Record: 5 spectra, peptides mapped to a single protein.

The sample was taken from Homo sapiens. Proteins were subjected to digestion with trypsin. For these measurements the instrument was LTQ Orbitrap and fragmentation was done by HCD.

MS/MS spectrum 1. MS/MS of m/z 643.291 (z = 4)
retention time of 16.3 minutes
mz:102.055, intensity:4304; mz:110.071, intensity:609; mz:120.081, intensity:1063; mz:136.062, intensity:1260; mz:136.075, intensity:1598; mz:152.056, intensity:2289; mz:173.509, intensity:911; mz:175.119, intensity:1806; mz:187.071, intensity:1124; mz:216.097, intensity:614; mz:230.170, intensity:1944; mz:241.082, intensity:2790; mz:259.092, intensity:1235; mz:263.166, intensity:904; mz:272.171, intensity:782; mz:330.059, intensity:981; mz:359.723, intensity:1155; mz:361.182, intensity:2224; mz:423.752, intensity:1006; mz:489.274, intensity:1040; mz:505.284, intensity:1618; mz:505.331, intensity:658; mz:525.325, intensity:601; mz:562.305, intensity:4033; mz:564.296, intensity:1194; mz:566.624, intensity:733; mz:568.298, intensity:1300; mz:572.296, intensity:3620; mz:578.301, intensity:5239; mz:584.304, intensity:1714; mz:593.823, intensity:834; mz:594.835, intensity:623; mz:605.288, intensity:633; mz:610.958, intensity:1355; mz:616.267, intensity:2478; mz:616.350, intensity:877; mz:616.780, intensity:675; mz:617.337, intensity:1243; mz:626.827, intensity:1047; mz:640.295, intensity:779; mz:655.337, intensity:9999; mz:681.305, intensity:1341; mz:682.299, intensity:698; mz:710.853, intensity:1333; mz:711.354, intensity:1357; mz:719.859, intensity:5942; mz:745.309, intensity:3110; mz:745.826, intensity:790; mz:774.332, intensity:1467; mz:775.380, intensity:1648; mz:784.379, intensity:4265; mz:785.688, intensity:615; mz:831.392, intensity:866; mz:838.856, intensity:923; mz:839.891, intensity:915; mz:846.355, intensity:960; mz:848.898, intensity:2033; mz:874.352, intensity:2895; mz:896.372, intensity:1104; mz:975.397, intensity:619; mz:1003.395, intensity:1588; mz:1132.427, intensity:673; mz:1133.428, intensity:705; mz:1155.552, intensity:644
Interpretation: SQREDEEEEEGENYQK[TMT6plex]GER (confidence 0.99)
Identified fragments:
mz:102.055, intensity:4304, ion:imm E; mz:110.071, intensity:609, ion:?; mz:120.081, intensity:1063, ion:?; mz:136.062, intensity:1260, ion:?; mz:136.075, intensity:1598, ion:imm Y; mz:152.056, intensity:2289, ion:?; mz:173.509, intensity:911, ion:?; mz:175.119, intensity:1806, ion:y1; mz:187.071, intensity:1124, ion:EG internal; mz:216.097, intensity:614, ion:b2; mz:230.170, intensity:1944, ion:cleaved tag; mz:241.082, intensity:2790, ion:EE-H2O internal; mz:259.092, intensity:1235, ion:EE internal; mz:263.166, intensity:904, ion:?; mz:272.171, intensity:782, ion:?; mz:330.059, intensity:981, ion:?; mz:359.723, intensity:1155, ion:y4++; mz:361.182, intensity:2224, ion:y3; mz:423.752, intensity:1006, ion:y5++; mz:489.274, intensity:1040, ion:?; mz:505.284, intensity:1618, ion:y6++; mz:505.331, intensity:658, ion:?; mz:525.325, intensity:601, ion:?; mz:562.305, intensity:4033, ion:y7++; mz:564.296, intensity:1194, ion:?; mz:566.624, intensity:733, ion:?; mz:568.298, intensity:1300, ion:?; mz:572.296, intensity:3620, ion:?; mz:578.301, intensity:5239, ion:?; mz:584.304, intensity:1714, ion:?; mz:593.823, intensity:834, ion:?; mz:594.835, intensity:623, ion:?; mz:605.288, intensity:633, ion:?; mz:610.958, intensity:1355, ion:?; mz:616.267, intensity:2478, ion:b5; mz:616.350, intensity:877, ion:?; mz:616.780, intensity:675, ion:?; mz:617.337, intensity:1243, ion:?; mz:626.827, intensity:1047, ion:y8++; mz:640.295, intensity:779, ion:?; mz:655.337, intensity:9999, ion:y9++; mz:681.305, intensity:1341, ion:?; mz:682.299, intensity:698, ion:?; mz:710.853, intensity:1333, ion:y10-H2O++; mz:711.354, intensity:1357, ion:y10-H2O++ M+1; mz:719.859, intensity:5942, ion:y10++; mz:745.309, intensity:3110, ion:b6; mz:745.826, intensity:790, ion:?; mz:774.332, intensity:1467, ion:?; mz:775.380, intensity:1648, ion:y11-H2O++; mz:784.379, intensity:4265, ion:y11++; mz:785.688, intensity:615, ion:y17+++; mz:831.392, intensity:866, ion:?; mz:838.856, intensity:923, ion:?; mz:839.891, intensity:915, ion:y12-H2O++; mz:846.355, intensity:960, ion:a7; mz:848.898, intensity:2033, ion:y12++; mz:874.352, intensity:2895, ion:b7; mz:896.372, intensity:1104, ion:?; mz:975.397, intensity:619, ion:a8; mz:1003.395, intensity:1588, ion:b8; mz:1132.427, intensity:673, ion:b9; mz:1133.428, intensity:705, ion:b9 M+1; mz:1155.552, intensity:644, ion:?

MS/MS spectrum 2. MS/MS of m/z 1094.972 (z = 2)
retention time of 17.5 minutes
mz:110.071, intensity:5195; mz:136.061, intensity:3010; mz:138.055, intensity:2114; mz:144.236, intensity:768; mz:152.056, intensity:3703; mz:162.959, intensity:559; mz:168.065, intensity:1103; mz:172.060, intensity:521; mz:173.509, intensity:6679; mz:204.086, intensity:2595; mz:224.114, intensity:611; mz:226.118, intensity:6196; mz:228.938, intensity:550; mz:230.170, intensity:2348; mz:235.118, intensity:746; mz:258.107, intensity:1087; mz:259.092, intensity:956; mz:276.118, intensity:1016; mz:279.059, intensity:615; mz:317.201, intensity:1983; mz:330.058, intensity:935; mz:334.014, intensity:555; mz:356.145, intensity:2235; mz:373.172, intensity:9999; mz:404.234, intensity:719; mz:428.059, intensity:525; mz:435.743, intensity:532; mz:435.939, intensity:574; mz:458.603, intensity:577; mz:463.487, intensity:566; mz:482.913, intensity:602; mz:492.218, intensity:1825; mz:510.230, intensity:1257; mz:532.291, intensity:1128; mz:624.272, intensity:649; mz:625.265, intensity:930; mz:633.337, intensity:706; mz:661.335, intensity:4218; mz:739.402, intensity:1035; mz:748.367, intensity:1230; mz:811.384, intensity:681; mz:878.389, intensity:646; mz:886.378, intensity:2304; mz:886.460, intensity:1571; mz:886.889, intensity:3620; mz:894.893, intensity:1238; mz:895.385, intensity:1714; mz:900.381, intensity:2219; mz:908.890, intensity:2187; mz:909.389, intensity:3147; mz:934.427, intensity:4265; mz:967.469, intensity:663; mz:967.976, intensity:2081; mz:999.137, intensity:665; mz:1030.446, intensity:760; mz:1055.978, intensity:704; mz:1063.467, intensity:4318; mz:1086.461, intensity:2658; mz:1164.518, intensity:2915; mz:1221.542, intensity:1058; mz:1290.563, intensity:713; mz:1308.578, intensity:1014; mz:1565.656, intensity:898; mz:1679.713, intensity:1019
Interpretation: [TMT6plex]-SSQESGEETGSQENHPQE (confidence 0.99)
Identified fragments:
mz:110.071, intensity:5195, ion:imm H; mz:136.061, intensity:3010, ion:?; mz:138.055, intensity:2114, ion:?; mz:144.236, intensity:768, ion:?; mz:152.056, intensity:3703, ion:?; mz:162.959, intensity:559, ion:?; mz:168.065, intensity:1103, ion:?; mz:172.060, intensity:521, ion:?; mz:173.509, intensity:6679, ion:?; mz:204.086, intensity:2595, ion:?; mz:224.114, intensity:611, ion:?; mz:226.118, intensity:6196, ion:PQ internal; mz:228.938, intensity:550, ion:?; mz:230.170, intensity:2348, ion:cleaved tag; mz:235.118, intensity:746, ion:HP internal; mz:258.107, intensity:1087, ion:y2-H2O; mz:259.092, intensity:956, ion:y2-NH3; mz:276.118, intensity:1016, ion:y2; mz:279.059, intensity:615, ion:?; mz:317.201, intensity:1983, ion:b1; mz:330.058, intensity:935, ion:?; mz:334.014, intensity:555, ion:?; mz:356.145, intensity:2235, ion:y3-NH3; mz:373.172, intensity:9999, ion:y3; mz:404.234, intensity:719, ion:b2; mz:428.059, intensity:525, ion:?; mz:435.743, intensity:532, ion:?; mz:435.939, intensity:574, ion:?; mz:458.603, intensity:577, ion:?; mz:463.487, intensity:566, ion:?; mz:482.913, intensity:602, ion:?; mz:492.218, intensity:1825, ion:y4-H2O; mz:510.230, intensity:1257, ion:y4; mz:532.291, intensity:1128, ion:b3; mz:624.272, intensity:649, ion:y5; mz:625.265, intensity:930, ion:?; mz:633.337, intensity:706, ion:a4; mz:661.335, intensity:4218, ion:b4; mz:739.402, intensity:1035, ion:?; mz:748.367, intensity:1230, ion:b5; mz:811.384, intensity:681, ion:?; mz:878.389, intensity:646, ion:?; mz:886.378, intensity:2304, ion:?; mz:886.460, intensity:1571, ion:?; mz:886.889, intensity:3620, ion:?; mz:894.893, intensity:1238, ion:?; mz:895.385, intensity:1714, ion:?; mz:900.381, intensity:2219, ion:b15-NH3++; mz:908.890, intensity:2187, ion:b15++; mz:909.389, intensity:3147, ion:b15++ M+1; mz:934.427, intensity:4265, ion:b7; mz:967.469, intensity:663, ion:?; mz:967.976, intensity:2081, ion:?; mz:999.137, intensity:665, ion:?; mz:1030.446, intensity:760, ion:?; mz:1055.978, intensity:704, ion:?; mz:1063.467, intensity:4318, ion:b8; mz:1086.461, intensity:2658, ion:parent-NH3++; mz:1164.518, intensity:2915, ion:b9; mz:1221.542, intensity:1058, ion:b10; mz:1290.563, intensity:713, ion:b11-H2O; mz:1308.578, intensity:1014, ion:b11; mz:1565.656, intensity:898, ion:b13; mz:1679.713, intensity:1019, ion:b14

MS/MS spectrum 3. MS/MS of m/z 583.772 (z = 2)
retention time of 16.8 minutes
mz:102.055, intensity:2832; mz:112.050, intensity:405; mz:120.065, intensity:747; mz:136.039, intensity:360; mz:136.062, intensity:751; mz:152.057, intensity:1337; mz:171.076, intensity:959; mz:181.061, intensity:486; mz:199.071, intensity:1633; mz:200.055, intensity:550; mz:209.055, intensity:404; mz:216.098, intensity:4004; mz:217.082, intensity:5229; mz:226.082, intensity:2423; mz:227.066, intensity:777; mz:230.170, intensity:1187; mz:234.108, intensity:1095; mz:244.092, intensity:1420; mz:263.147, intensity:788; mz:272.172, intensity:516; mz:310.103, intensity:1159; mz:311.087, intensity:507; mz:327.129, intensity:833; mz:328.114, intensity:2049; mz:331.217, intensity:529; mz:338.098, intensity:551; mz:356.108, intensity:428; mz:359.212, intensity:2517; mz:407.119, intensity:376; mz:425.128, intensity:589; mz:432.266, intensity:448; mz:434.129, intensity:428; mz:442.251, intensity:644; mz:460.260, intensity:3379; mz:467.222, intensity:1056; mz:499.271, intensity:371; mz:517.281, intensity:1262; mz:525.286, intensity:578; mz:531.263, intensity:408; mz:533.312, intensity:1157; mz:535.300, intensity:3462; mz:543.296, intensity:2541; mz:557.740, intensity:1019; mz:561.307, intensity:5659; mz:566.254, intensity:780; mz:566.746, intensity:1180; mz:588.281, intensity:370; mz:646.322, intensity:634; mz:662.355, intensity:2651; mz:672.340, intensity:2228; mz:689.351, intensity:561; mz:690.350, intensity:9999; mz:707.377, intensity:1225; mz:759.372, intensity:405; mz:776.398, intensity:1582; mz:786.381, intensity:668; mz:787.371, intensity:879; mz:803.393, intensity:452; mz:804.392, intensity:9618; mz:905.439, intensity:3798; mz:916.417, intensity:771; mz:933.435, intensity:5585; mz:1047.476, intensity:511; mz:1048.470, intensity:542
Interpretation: [TMT6plex]-ETTENENT (confidence 0.99)
Identified fragments:
mz:102.055, intensity:2832, ion:y1-H2O; mz:112.050, intensity:405, ion:?; mz:120.065, intensity:747, ion:y1; mz:136.039, intensity:360, ion:?; mz:136.062, intensity:751, ion:?; mz:152.057, intensity:1337, ion:?; mz:171.076, intensity:959, ion:?; mz:181.061, intensity:486, ion:?; mz:199.071, intensity:1633, ion:?; mz:200.055, intensity:550, ion:?; mz:209.055, intensity:404, ion:?; mz:216.098, intensity:4004, ion:y2-H2O; mz:217.082, intensity:5229, ion:y2-NH3; mz:226.082, intensity:2423, ion:EN-H2O internal; mz:227.066, intensity:777, ion:?; mz:230.170, intensity:1187, ion:cleaved tag; mz:234.108, intensity:1095, ion:y2; mz:244.092, intensity:1420, ion:EN internal; mz:263.147, intensity:788, ion:?; mz:272.172, intensity:516, ion:?; mz:310.103, intensity:1159, ion:?; mz:311.087, intensity:507, ion:?; mz:327.129, intensity:833, ion:?; mz:328.114, intensity:2049, ion:?; mz:331.217, intensity:529, ion:a1; mz:338.098, intensity:551, ion:?; mz:356.108, intensity:428, ion:?; mz:359.212, intensity:2517, ion:b1; mz:407.119, intensity:376, ion:?; mz:425.128, intensity:589, ion:?; mz:432.266, intensity:448, ion:a2; mz:434.129, intensity:428, ion:?; mz:442.251, intensity:644, ion:b2-H2O; mz:460.260, intensity:3379, ion:b2; mz:467.222, intensity:1056, ion:?; mz:499.271, intensity:371, ion:?; mz:517.281, intensity:1262, ion:?; mz:525.286, intensity:578, ion:?; mz:531.263, intensity:408, ion:?; mz:533.312, intensity:1157, ion:a3; mz:535.300, intensity:3462, ion:?; mz:543.296, intensity:2541, ion:b3-H2O; mz:557.740, intensity:1019, ion:?; mz:561.307, intensity:5659, ion:b3; mz:566.254, intensity:780, ion:?; mz:566.746, intensity:1180, ion:?; mz:588.281, intensity:370, ion:?; mz:646.322, intensity:634, ion:?; mz:662.355, intensity:2651, ion:a4; mz:672.340, intensity:2228, ion:b4-H2O; mz:689.351, intensity:561, ion:?; mz:690.350, intensity:9999, ion:b4; mz:707.377, intensity:1225, ion:?; mz:759.372, intensity:405, ion:?; mz:776.398, intensity:1582, ion:a5; mz:786.381, intensity:668, ion:b5-H2O; mz:787.371, intensity:879, ion:b5-NH3; mz:803.393, intensity:452, ion:?; mz:804.392, intensity:9618, ion:b5; mz:905.439, intensity:3798, ion:a6; mz:916.417, intensity:771, ion:b6-NH3; mz:933.435, intensity:5585, ion:b6; mz:1047.476, intensity:511, ion:b7; mz:1048.470, intensity:542, ion:b7 M+1

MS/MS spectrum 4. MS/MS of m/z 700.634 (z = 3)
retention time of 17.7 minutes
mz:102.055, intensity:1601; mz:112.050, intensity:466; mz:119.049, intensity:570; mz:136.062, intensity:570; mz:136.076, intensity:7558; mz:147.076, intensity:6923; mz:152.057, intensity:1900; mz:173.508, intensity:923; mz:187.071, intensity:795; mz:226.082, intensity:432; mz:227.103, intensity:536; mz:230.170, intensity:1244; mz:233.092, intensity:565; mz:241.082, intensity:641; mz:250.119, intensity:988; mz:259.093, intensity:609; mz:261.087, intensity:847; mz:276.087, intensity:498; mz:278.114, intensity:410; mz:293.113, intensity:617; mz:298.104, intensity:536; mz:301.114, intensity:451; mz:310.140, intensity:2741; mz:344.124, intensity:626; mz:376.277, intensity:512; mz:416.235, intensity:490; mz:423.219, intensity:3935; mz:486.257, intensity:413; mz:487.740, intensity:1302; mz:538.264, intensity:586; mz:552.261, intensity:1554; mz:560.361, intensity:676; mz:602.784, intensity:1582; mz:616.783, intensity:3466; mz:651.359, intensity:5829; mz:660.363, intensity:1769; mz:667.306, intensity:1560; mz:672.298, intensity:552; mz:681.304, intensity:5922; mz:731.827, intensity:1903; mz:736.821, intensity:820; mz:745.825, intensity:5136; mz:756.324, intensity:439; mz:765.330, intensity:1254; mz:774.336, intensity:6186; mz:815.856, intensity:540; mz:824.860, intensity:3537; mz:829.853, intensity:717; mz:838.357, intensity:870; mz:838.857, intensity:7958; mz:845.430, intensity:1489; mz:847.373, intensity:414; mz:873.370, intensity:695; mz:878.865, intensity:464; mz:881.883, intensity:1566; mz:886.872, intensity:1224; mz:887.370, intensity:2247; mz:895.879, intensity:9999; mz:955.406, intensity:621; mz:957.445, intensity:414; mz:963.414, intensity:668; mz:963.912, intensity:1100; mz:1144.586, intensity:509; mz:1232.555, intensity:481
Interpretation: [TMT6plex]-SQREDEEEEEGENYQ (confidence 0.99)
Identified fragments:
mz:102.055, intensity:1601, ion:imm E; mz:112.050, intensity:466, ion:?; mz:119.049, intensity:570, ion:?; mz:136.062, intensity:570, ion:?; mz:136.076, intensity:7558, ion:imm Y; mz:147.076, intensity:6923, ion:y1; mz:152.057, intensity:1900, ion:?; mz:173.508, intensity:923, ion:?; mz:187.071, intensity:795, ion:EG internal; mz:226.082, intensity:432, ion:?; mz:227.103, intensity:536, ion:?; mz:230.170, intensity:1244, ion:cleaved tag; mz:233.092, intensity:565, ion:?; mz:241.082, intensity:641, ion:EE-H2O internal; mz:250.119, intensity:988, ion:NY-CO internal; mz:259.093, intensity:609, ion:EE internal; mz:261.087, intensity:847, ion:?; mz:276.087, intensity:498, ion:?; mz:278.114, intensity:410, ion:NY internal; mz:293.113, intensity:617, ion:y2-NH3; mz:298.104, intensity:536, ion:?; mz:301.114, intensity:451, ion:GEN internal; mz:310.140, intensity:2741, ion:y2; mz:344.124, intensity:626, ion:?; mz:376.277, intensity:512, ion:?; mz:416.235, intensity:490, ion:?; mz:423.219, intensity:3935, ion:b5++; mz:486.257, intensity:413, ion:?; mz:487.740, intensity:1302, ion:b6++; mz:538.264, intensity:586, ion:?; mz:552.261, intensity:1554, ion:b7++; mz:560.361, intensity:676, ion:?; mz:602.784, intensity:1582, ion:?; mz:616.783, intensity:3466, ion:b8++; mz:651.359, intensity:5829, ion:?; mz:660.363, intensity:1769, ion:?; mz:667.306, intensity:1560, ion:?; mz:672.298, intensity:552, ion:b9-H2O++; mz:681.304, intensity:5922, ion:b9++; mz:731.827, intensity:1903, ion:?; mz:736.821, intensity:820, ion:b10-H2O++; mz:745.825, intensity:5136, ion:b10++; mz:756.324, intensity:439, ion:?; mz:765.330, intensity:1254, ion:b11-H2O++; mz:774.336, intensity:6186, ion:b11++; mz:815.856, intensity:540, ion:?; mz:824.860, intensity:3537, ion:?; mz:829.853, intensity:717, ion:b12-H2O++; mz:838.357, intensity:870, ion:?; mz:838.857, intensity:7958, ion:b12++; mz:845.430, intensity:1489, ion:b5; mz:847.373, intensity:414, ion:?; mz:873.370, intensity:695, ion:?; mz:878.865, intensity:464, ion:?; mz:881.883, intensity:1566, ion:?; mz:886.872, intensity:1224, ion:b13-H2O++; mz:887.370, intensity:2247, ion:b13-NH3++; mz:895.879, intensity:9999, ion:b13++; mz:955.406, intensity:621, ion:?; mz:957.445, intensity:414, ion:b6-NH3; mz:963.414, intensity:668, ion:?; mz:963.912, intensity:1100, ion:?; mz:1144.586, intensity:509, ion:?; mz:1232.555, intensity:481, ion:b8

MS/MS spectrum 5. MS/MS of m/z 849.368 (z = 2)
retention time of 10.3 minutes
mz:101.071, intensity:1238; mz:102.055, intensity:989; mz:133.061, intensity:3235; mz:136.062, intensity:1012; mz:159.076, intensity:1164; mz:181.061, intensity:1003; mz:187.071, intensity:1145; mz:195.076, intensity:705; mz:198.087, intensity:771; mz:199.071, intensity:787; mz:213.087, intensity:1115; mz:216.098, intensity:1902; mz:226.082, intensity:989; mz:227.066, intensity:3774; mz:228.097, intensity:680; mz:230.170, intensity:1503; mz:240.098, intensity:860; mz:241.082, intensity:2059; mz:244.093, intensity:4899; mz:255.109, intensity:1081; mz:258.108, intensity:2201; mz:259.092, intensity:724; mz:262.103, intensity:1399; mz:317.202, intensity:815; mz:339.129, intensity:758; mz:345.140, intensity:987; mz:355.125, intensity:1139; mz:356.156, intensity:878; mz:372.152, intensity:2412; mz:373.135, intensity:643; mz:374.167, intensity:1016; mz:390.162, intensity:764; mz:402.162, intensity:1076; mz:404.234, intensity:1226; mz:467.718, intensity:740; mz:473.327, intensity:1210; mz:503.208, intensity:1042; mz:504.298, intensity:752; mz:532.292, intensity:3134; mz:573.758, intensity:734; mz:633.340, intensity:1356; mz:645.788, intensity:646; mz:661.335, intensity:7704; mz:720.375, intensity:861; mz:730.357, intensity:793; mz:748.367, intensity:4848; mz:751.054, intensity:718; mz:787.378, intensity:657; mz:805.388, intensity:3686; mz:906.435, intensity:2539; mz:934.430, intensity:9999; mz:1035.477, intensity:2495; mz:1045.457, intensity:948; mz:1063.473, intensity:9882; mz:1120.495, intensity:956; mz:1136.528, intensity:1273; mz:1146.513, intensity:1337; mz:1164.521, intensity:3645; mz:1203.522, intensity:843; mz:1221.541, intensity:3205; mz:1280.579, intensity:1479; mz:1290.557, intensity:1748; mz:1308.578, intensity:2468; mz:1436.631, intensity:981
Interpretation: [TMT6plex]-SSQESGEETGSQEN (confidence 0.99)
Identified fragments:
mz:101.071, intensity:1238, ion:imm Q; mz:102.055, intensity:989, ion:imm E; mz:133.061, intensity:3235, ion:y1; mz:136.062, intensity:1012, ion:?; mz:159.076, intensity:1164, ion:TG internal; mz:181.061, intensity:1003, ion:?; mz:187.071, intensity:1145, ion:GE internal; mz:195.076, intensity:705, ion:?; mz:198.087, intensity:771, ion:SQ-H2O internal; mz:199.071, intensity:787, ion:?; mz:213.087, intensity:1115, ion:?; mz:216.098, intensity:1902, ion:SQ internal; mz:226.082, intensity:989, ion:?; mz:227.066, intensity:3774, ion:?; mz:228.097, intensity:680, ion:?; mz:230.170, intensity:1503, ion:cleaved tag; mz:240.098, intensity:860, ion:QE-H2O internal; mz:241.082, intensity:2059, ion:EE-H2O internal; mz:244.093, intensity:4899, ion:y2-H2O; mz:255.109, intensity:1081, ion:?; mz:258.108, intensity:2201, ion:QE internal; mz:259.092, intensity:724, ion:EE internal; mz:262.103, intensity:1399, ion:y2; mz:317.202, intensity:815, ion:b1; mz:339.129, intensity:758, ion:?; mz:345.140, intensity:987, ion:SQE internal; mz:355.125, intensity:1139, ion:?; mz:356.156, intensity:878, ion:?; mz:372.152, intensity:2412, ion:y3-H2O; mz:373.135, intensity:643, ion:y3-NH3; mz:374.167, intensity:1016, ion:TGSQ internal; mz:390.162, intensity:764, ion:y3; mz:402.162, intensity:1076, ion:QESG internal; mz:404.234, intensity:1226, ion:b2; mz:467.718, intensity:740, ion:?; mz:473.327, intensity:1210, ion:?; mz:503.208, intensity:1042, ion:?; mz:504.298, intensity:752, ion:a3; mz:532.292, intensity:3134, ion:b3; mz:573.758, intensity:734, ion:?; mz:633.340, intensity:1356, ion:a4; mz:645.788, intensity:646, ion:?; mz:661.335, intensity:7704, ion:b4; mz:720.375, intensity:861, ion:a5; mz:730.357, intensity:793, ion:b5-H2O; mz:748.367, intensity:4848, ion:b5; mz:751.054, intensity:718, ion:?; mz:787.378, intensity:657, ion:b6-H2O; mz:805.388, intensity:3686, ion:b6; mz:906.435, intensity:2539, ion:a7; mz:934.430, intensity:9999, ion:b7; mz:1035.477, intensity:2495, ion:a8; mz:1045.457, intensity:948, ion:b8-H2O; mz:1063.473, intensity:9882, ion:b8; mz:1120.495, intensity:956, ion:?; mz:1136.528, intensity:1273, ion:a9; mz:1146.513, intensity:1337, ion:b9-H2O; mz:1164.521, intensity:3645, ion:b9; mz:1203.522, intensity:843, ion:b10-H2O; mz:1221.541, intensity:3205, ion:b10; mz:1280.579, intensity:1479, ion:a11; mz:1290.557, intensity:1748, ion:b11-H2O; mz:1308.578, intensity:2468, ion:b11; mz:1436.631, intensity:981, ion:b12

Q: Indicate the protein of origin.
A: Secretogranin-1 (CHGB, P05060).

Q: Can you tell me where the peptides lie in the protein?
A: ETTENENT (72-79), SQREDEEEEEGENYQ (160-174), SQREDEEEEEGENYQKGER (160-178), SSQESGEETGSQEN (235-248), SSQESGEETGSQENHPQE (235-252).

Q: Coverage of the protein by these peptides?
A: Residues covered: 45; residues in the protein: 677; coverage: 7%.